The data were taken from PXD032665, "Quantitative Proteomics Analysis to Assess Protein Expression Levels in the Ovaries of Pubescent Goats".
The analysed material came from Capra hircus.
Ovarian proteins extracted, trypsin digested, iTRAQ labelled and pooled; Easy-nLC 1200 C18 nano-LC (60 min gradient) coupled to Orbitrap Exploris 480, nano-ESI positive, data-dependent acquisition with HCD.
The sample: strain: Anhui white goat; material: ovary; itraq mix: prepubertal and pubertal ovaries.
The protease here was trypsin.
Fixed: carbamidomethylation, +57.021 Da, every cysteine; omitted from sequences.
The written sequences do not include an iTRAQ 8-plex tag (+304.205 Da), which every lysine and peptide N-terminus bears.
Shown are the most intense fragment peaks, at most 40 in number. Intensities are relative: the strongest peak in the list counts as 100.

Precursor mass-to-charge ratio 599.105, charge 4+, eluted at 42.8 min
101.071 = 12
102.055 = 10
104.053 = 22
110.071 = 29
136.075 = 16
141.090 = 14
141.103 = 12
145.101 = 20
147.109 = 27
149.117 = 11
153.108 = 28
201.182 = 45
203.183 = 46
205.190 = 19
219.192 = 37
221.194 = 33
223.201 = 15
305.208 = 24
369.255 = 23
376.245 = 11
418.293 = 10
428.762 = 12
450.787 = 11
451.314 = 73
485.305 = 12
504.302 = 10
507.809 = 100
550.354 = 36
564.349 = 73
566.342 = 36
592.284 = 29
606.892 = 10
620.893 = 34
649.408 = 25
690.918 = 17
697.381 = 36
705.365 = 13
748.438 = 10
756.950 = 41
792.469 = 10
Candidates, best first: {"KYNILGTNAIMDK": 0.99}
PTMs: only the fixed ones
Elemental formula: C86[13C]21H181N26[15N]3O29S
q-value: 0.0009
Species: Capra hircus
Measured neutral mass: 2392.391 Da
Order not shown by the fragments: T7-N8
Assigned peaks:
104.053	imm(M)
136.075	imm(Y)
305.208	tag ion
369.255	b1++
450.787	b2++
451.314	y1
507.809	b3++
564.349	b4++
566.342	y2
620.893	b5++
649.408	b6++
690.918	b7-H2O++
697.381	y3
748.438	b8-NH3++
756.950	b8++
792.469	b9++